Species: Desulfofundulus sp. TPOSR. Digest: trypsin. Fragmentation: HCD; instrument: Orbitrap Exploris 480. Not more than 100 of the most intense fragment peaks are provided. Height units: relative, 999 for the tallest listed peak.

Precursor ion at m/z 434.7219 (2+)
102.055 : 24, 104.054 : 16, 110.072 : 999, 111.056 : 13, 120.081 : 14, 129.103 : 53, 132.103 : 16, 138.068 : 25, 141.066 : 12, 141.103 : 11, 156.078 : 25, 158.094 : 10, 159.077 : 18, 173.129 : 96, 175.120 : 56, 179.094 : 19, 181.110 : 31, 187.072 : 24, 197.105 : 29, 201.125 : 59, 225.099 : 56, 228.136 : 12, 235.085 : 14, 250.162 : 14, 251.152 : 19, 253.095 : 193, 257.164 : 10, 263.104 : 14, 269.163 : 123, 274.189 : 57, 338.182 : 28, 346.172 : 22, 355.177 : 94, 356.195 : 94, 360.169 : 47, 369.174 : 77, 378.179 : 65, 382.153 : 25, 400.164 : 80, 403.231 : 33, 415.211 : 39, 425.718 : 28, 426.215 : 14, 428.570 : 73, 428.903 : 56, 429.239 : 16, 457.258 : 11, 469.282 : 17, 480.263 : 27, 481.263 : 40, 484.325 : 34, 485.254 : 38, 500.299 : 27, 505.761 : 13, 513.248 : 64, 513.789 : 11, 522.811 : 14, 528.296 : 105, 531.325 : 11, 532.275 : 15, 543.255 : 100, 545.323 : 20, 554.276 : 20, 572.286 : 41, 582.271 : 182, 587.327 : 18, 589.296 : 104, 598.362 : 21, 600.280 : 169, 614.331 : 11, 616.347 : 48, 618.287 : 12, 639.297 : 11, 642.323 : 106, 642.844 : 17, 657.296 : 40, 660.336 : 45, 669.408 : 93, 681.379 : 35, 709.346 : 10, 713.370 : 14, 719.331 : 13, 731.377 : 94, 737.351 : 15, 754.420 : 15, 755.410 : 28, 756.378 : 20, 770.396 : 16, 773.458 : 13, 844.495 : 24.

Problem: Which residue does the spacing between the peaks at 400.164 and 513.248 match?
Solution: A residue mass of 113.084, that of leucine or isoleucine (L/I), matches the observed gap of 113.084.

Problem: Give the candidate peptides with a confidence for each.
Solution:
* HDFISHL, probability 99%

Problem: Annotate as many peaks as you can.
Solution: immonium H at 110.072, b2 at 253.095, b5-H2O at 582.271, b5 at 600.280, y2 at 269.163, internal IS-CO at 173.129, y6 at 731.377, y3 at 356.195, b3 at 400.164, b6^2 at 369.174, b4 at 513.248, internal IS at 201.125, a2 at 225.099, y5 at 616.347, b6-H2O^2 at 360.169, a5 at 572.286, a4 at 485.254, y3-H2O at 338.182, p-H2O^2 at 425.718, b3-H2O at 382.153, y2-H2O at 251.152, y4 at 469.282, y1 at 132.103, y6-H2O at 713.370, b2-H2O at 235.085, immonium F at 120.081, internal DF at 263.104, b6-H2O at 719.331

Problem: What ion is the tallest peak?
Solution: The identity of the m/z 110.072 peak is immonium H: the immonium ion of histidine.